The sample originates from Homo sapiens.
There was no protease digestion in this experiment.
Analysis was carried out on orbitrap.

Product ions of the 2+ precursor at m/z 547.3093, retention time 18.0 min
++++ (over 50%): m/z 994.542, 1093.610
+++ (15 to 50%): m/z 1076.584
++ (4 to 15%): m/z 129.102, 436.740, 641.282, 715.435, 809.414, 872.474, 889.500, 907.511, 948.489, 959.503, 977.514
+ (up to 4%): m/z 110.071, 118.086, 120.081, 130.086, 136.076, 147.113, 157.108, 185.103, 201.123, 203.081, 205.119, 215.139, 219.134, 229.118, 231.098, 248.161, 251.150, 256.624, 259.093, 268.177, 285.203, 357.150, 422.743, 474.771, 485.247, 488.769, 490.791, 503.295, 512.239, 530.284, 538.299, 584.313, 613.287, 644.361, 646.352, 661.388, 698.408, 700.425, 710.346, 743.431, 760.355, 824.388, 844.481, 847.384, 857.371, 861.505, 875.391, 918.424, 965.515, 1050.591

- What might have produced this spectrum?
  KRYGRVESV
Assignment confidence: 99%

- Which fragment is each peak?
  118.09 [y1]; 205.12 [y2]; 646.35 [y6]; 809.41 [y7]; 965.52 [y8]; 285.20 [b2]; 661.39 [b5]; 889.50 [b7]; 488.77 [b8 2+]; 948.49 [y8-NH3]; 268.18 [b2-NH3]; 644.36 [b5-NH3]; 743.43 [b6-NH3]; 872.47 [b7-NH3]; 436.74 [b7-NH3 2+]; 959.50 [b8-NH3]; 861.51 [a7]; 538.30 [p-H2O 2+]; 1093.61 [p]; 136.08 [imm(Y)]